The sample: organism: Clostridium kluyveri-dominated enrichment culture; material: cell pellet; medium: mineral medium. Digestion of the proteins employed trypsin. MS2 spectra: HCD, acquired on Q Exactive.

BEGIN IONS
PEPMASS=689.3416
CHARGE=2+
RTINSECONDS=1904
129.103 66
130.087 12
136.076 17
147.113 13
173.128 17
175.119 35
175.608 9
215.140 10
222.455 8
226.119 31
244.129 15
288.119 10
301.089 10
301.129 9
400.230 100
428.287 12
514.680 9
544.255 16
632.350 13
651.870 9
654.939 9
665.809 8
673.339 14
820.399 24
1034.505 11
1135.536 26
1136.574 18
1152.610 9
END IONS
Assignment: NKTDVFTGDPQR
Match confidence: 98%
Calculated monoisotopic mass: 1376.6684 Da | Share of listed intensity explained: 45% | Backbone bonds with an ion: 6 of 11
Peak labels: y3+ (400.230), y1+ (175.119), b2-NH3+ (226.119), y10+ (1135.536), y7+ (820.399), y6+ (673.339), y9+ (1034.505)